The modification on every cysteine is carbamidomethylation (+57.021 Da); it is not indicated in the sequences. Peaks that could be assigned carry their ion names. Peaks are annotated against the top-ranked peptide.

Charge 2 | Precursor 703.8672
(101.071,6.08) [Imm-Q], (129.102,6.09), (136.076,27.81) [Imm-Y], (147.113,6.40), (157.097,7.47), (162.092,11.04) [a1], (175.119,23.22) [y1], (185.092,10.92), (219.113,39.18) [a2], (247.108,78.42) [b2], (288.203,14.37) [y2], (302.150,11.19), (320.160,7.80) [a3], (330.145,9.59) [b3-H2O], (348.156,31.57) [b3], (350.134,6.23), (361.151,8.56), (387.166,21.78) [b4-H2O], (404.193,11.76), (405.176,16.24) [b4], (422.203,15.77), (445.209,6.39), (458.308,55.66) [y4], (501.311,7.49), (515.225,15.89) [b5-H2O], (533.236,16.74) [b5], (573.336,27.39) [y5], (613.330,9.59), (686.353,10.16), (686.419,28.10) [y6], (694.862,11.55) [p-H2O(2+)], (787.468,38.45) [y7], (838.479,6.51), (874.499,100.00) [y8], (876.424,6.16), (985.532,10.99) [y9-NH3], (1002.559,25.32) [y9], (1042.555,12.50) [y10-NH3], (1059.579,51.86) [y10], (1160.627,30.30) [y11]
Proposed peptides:
1. (+26.02)-YGTGQSTLDGIIR [90%]
PTMs: an acetaldehyde adduct on the N-terminus
Monoisotopic mass: 1405.7201 Da
Cleavages seen: 10 of 12
Protein match: Adenosylhomocysteinase (ahcY, P74008)
Observed mass: 1405.720 Da

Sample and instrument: Source organism: Synechocystis sp. PCC 6803 substr. GT-I. Sample details: strain: PCC 6803 substrain GT-I; material: cells; medium: BG-11; setting: turbidostat photobioreactor, artificial day-night light regime, 7% CO2. The protease used was trypsin. Instrument: Q Exactive HF, HCD.